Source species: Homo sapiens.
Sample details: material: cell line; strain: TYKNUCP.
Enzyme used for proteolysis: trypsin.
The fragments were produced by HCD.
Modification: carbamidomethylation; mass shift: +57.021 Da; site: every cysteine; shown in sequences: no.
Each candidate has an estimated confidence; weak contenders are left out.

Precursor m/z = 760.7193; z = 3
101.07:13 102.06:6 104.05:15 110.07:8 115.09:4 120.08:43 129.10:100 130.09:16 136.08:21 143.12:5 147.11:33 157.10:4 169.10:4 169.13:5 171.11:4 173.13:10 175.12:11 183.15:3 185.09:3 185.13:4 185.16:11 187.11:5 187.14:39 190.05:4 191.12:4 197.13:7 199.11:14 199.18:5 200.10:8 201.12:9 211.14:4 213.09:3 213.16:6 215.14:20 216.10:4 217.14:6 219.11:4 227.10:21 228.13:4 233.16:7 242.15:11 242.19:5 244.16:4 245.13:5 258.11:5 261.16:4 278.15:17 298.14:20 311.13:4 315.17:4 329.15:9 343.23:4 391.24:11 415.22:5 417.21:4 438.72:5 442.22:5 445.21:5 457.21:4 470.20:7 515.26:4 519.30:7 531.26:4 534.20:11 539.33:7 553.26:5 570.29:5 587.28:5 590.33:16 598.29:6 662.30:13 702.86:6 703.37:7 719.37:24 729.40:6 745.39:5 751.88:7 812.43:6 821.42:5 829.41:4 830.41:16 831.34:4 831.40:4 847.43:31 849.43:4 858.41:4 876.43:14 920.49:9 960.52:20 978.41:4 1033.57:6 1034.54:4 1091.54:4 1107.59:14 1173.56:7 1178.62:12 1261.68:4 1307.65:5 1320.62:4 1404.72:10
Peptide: TLKPGTM[Oxidation]MPEAFLQEAQIMK
Assignment confidence: 70%
Other possibilities: TLKPGTMM[Oxidation]PEAFLQEAQIMK (25%)
Localization is not certain.
Source protein: Tyrosine-protein kinase Yes (YES1, P07947) | Organism: Homo sapiens | Neutral mass: 2279.136 Da
Interpreted peaks under the best match:
101.07,imm(Q)
102.06,imm(E)
104.05,imm(M)
120.08,imm(F)
129.10,y1-18
130.09,y1-17
147.11,y1
187.14,a2
191.12,AF-28 internal
197.13,b2-18
199.11,PE-28 internal
200.10,AQ internal
215.14,b2
217.14,IM-28 internal
219.11,AF internal
227.10,PE internal
233.16,FL-28 internal
242.15,LQ internal
242.19,LK internal
245.13,IM internal
258.11,QE internal
261.16,FL internal
278.15,y2
298.14,PEA internal
311.13,QEA-18 internal
329.15,QEA internal
343.23,b3
391.24,y3
415.22,y7-18(2+)
438.72,b8(2+)
445.21,PEAF internal
457.21,QEAQ internal
519.30,y4
534.20,PGTM[Oxidation]M internal
587.28,b11(2+)
590.33,y5
702.86,y12(2+)
719.37,y6
745.39,b7
812.43,b8-64
830.41,y7-17
847.43,y7
858.41,b8-18
876.43,b8
960.52,y8
1107.59,y9
1173.56,b11
1178.62,y10
1320.62,b12
1404.72,y12